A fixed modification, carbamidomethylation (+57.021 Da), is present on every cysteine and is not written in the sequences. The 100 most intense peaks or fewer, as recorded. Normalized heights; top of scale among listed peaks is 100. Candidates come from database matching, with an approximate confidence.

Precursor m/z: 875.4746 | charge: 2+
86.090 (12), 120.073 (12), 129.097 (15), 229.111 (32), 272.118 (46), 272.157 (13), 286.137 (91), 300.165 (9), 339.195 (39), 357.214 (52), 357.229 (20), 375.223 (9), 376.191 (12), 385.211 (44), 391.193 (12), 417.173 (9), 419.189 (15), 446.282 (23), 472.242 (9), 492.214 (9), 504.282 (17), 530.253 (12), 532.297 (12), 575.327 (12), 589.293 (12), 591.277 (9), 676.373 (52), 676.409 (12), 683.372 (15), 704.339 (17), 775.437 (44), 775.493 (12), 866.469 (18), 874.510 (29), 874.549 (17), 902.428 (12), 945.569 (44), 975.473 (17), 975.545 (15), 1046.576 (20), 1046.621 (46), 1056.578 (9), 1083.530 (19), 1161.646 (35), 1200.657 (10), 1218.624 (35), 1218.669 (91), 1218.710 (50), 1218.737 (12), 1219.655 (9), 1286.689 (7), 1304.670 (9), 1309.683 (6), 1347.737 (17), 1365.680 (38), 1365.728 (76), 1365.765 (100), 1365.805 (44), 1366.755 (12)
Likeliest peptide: IDGVFGDTAVVTEWLK
Certainty: 0.99
Next best: -
Mods: none; Explained intensity: 34%; Backbone bonds with an ion: 9 of 15; Protein's organism: Escherichia coli; Stretches of unproven order: I1-G3, T8-V10, W14-K16
Identified fragments: 286.14 [b_3] | 1365.73 [y_12] | 357.21 [a_4] | 676.37 [y_5] | 385.21 [b_4] | 775.44 [y_6] | 1218.62 [y_11] | 446.28 [y_3] | 1046.58 [y_9] | 866.47 [prec-H2O++] | 975.47 [b_10] | 704.34 [b_7] | 589.29 [b_6] | 575.33 [y_4]

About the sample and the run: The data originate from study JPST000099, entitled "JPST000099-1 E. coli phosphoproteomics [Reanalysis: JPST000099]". The biological material was derived from Escherichia coli. Conditions of this sample: extract: phosphopeptide enrichment. The protease used was trypsin. Analysis was carried out on TripleTOF 5600.